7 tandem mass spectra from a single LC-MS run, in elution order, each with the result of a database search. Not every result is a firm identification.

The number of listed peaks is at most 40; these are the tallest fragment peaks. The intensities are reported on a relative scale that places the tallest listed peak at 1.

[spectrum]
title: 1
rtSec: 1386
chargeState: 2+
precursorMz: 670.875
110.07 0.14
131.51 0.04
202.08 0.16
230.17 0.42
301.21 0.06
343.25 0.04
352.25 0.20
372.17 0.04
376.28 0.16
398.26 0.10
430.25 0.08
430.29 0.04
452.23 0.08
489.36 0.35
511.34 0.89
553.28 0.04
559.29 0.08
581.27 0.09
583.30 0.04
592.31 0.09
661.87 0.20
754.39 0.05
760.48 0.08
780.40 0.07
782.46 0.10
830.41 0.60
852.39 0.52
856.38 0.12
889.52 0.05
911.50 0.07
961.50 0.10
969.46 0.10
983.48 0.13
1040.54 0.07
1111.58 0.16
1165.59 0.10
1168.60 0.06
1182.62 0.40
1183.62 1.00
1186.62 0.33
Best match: (tmt)-AEEGVDLK(tmt) plus a sodium ion in place of a proton (+21.982 Da), site not determined
Posterior probability: 0.90
Peak annotations:
* 852.39 = b6
* 230.17 = intact tag
* 489.36 = y2
* 661.87 = precursor-H2O^2
* 376.28 = y1
* 581.27 = b3
* 430.25 = b2
* 760.48 = y5
* 911.50 = y6
* 1040.54 = y7
* 301.21 = b1
* 553.28 = a3

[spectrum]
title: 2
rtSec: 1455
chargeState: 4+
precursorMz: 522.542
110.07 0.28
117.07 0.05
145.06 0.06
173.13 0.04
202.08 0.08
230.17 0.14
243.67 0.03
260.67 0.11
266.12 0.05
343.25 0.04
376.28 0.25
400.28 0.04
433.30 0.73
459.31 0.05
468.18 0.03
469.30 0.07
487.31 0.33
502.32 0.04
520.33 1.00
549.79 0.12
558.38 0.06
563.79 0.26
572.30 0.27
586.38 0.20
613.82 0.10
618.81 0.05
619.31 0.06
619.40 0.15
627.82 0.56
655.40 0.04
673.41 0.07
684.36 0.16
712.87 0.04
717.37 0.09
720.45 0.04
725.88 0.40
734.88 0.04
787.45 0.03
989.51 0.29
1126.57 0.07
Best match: (tmt)-IGSVSNSDHQLTVSGK(tmt)
Posterior probability: 0.99
Molecular formula: C83[13C]8H153N23[15N]2O30 | Explained intensity: 88% | Peptide ends: one end was not made by the enzyme
Peak annotations:
* 520.33 = y3
* 433.30 = y2
* 627.82 = b10^2
* 725.88 = b12-H2O^2
* 487.31 = b3
* 989.51 = b8
* 110.07 = immonium H
* 563.79 = b9^2
* 376.28 = y1
* 586.38 = b4
* 684.36 = b11^2
* 619.40 = y4
* 230.17 = intact tag
* 260.67 = y3^2
* 673.41 = b5
* 469.30 = b3-H2O
* 1126.57 = b9
* 145.06 = internal GS
* 619.31 = b10-NH3^2
* 558.38 = a4
* 266.12 = internal HQ
* 117.07 = internal GS-CO
* 618.81 = b10-H2O^2
* 459.31 = a3
* 400.28 = b2
* 720.45 = y5
* 734.88 = b12^2
* 343.25 = b1
* 502.32 = y3-H2O
* 655.40 = b5-H2O
* 787.45 = b6
* 468.18 = internal SDHQ

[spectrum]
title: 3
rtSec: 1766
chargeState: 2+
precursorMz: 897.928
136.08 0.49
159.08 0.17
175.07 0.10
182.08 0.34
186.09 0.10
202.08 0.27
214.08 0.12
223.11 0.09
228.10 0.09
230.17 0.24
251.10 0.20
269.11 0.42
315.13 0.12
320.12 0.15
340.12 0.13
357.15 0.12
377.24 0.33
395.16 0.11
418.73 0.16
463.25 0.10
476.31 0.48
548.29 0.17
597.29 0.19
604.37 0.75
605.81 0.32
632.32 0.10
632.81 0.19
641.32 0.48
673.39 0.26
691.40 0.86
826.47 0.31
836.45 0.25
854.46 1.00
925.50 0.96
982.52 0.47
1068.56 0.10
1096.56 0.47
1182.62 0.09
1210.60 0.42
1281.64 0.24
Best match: (tmt)-FVQSYAGNNATGSSY
Posterior probability: 0.99
Molecular formula: C76[13C]4H116N19[15N]O27 | Explained intensity: 77% | Peptide ends: one end was not made by the enzyme
Peak annotations:
* 854.46 = b5
* 925.50 = b6
* 691.40 = b4
* 604.37 = b3
* 136.08 = immonium Y
* 476.31 = b2
* 1096.56 = b8
* 982.52 = b7
* 1210.60 = b9
* 269.11 = y2
* 182.08 = y1
* 377.24 = b1
* 826.47 = a5
* 673.39 = b4-H2O
* 836.45 = b5-H2O
* 230.17 = intact tag
* 1281.64 = b10
* 251.10 = y2-H2O
* 159.08 = internal TG
* 357.15 = internal AGNN
* 395.16 = y4-H2O
* 175.07 = internal SS
* 1068.56 = a8
* 186.09 = internal NA

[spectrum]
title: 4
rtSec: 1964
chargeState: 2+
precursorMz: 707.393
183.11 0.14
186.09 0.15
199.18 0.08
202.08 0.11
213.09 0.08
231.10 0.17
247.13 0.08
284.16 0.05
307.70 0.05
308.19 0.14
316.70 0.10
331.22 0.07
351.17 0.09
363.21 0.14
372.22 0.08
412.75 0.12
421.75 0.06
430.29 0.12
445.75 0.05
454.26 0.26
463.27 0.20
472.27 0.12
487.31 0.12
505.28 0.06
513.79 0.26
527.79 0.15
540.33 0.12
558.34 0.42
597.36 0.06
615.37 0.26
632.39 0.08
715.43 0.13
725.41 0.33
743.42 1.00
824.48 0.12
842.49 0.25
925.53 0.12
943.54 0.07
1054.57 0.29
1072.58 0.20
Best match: (tmt)-TVGAGQVTE(-h2o)IID
Posterior probability: 0.65
Close rivals: (tmt)-TVGAGQVT(-h2o)EIID, probability 0.10; (tmt)-TVGAGQVTEIID(-h2o), probability 0.10
Peak annotations (first sequence):
* 743.42 = b6
* 558.34 = b4
* 725.41 = b6-H2O
* 1054.57 = b9
* 615.37 = b5
* 842.49 = b7
* 186.09 = internal GQ
* 715.43 = a6
* 925.53 = b8-H2O
* 824.48 = b7-H2O
* 487.31 = b3
* 430.29 = b2
* 540.33 = b4-H2O
* 247.13 = y2
* 213.09 = internal TE(-h2o)
* 943.54 = b8
* 331.22 = b1
* 597.36 = b5-H2O

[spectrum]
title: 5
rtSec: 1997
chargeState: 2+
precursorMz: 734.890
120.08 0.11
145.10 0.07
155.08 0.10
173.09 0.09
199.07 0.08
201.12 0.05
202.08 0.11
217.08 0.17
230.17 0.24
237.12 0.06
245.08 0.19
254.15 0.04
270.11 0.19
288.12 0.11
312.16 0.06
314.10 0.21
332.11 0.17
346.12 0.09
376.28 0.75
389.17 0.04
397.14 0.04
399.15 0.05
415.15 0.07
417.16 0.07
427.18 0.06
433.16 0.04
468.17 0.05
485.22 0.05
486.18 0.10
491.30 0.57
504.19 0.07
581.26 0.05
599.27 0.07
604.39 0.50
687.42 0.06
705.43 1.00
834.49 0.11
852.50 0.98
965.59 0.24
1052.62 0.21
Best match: ATDESLFTLDK(tmt)
Posterior probability: 0.99
Molecular formula: C62[13C]4H106N13[15N]O23 | Explained intensity: 92%
Peak annotations:
* 705.43 = y4
* 852.50 = y5
* 376.28 = y1
* 491.30 = y2
* 604.39 = y3
* 230.17 = intact tag
* 965.59 = y6
* 314.10 = internal DES-H2O
* 1052.62 = y7
* 270.11 = b3-H2O
* 245.08 = internal DE
* 217.08 = internal TD
* 332.11 = internal DES
* 288.12 = b3
* 834.49 = y5-H2O
* 120.08 = immonium F
* 155.08 = b2-H2O
* 486.18 = b5-H2O
* 346.12 = internal TDE
* 173.09 = b2
* 199.07 = internal TD-H2O
* 417.16 = b4
* 599.27 = b6-H2O
* 504.19 = b5
* 145.10 = a2
* 687.42 = y4-H2O
* 399.15 = b4-H2O
* 201.12 = internal SL
* 433.16 = internal TDES
* 389.17 = a4

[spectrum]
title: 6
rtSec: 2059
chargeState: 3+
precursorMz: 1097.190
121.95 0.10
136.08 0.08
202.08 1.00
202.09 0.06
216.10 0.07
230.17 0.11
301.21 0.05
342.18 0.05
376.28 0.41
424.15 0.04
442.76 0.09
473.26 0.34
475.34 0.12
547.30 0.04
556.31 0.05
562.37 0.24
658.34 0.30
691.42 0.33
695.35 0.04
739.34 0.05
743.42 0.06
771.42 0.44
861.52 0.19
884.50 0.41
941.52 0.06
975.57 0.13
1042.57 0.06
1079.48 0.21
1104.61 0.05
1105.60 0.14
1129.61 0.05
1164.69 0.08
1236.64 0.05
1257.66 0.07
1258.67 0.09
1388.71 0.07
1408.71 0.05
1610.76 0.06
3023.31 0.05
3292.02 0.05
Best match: (tmt)-AGN(deam)GQIIGTSQMYESDN(deam)GMENGIESVK(tmt)
Posterior probability: 0.75
Close rivals: (tmt)-AGN(deam)GQIIGTSQMYESDNGMEN(deam)GIESVK(tmt), probability 0.20
Peak annotations (first sequence):
* 771.42 = b6
* 884.50 = b7
* 376.28 = y1
* 473.26 = b3
* 691.42 = y4
* 658.34 = b5
* 562.37 = y3
* 861.52 = y6
* 975.57 = y7
* 475.34 = y2
* 230.17 = intact tag
* 1258.67 = b11 13C
* 136.08 = immonium Y
* 1257.66 = b11
* 1388.71 = b12
* 216.10 = internal SQ
* 743.42 = a6
* 941.52 = b8
* 1042.57 = b9
* 301.21 = b1
* 1104.61 = y8
* 1129.61 = b10
* 424.15 = internal MYE
* 695.35 = y11-H2O^2

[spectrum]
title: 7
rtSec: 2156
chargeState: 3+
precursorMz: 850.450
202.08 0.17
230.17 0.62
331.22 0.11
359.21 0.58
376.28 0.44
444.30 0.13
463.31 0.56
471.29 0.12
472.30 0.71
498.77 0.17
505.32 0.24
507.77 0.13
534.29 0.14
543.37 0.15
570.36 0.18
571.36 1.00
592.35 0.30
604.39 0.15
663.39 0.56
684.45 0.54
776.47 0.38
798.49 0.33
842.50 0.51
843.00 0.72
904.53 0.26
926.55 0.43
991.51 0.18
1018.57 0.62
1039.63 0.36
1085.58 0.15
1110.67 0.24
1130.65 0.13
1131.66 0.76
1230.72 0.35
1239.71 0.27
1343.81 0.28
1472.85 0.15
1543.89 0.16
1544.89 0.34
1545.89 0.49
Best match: (tmt)-INANIGN(deam)SAVSSSIEEEVEK(tmt)
Posterior probability: 0.30
Close rivals: (tmt)-INAN(deam)IGNSAVSSSIEEEVEK(tmt), probability 0.30; (tmt)-IN(deam)ANIGNSAVSSSIEEEVEK(tmt), probability 0.25
Peak annotations (first sequence):
* 230.17 = intact tag
* 376.28 = y1
* 505.32 = y2
* 991.51 = y6
* 1085.58 = b9
* 604.39 = y3

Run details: Material from Chryseobacterium sp. P567 was analysed. Proteins were digested with trypsin. Spectra were acquired by HCD fragmentation; the instrument was Orbitrap Exploris 480.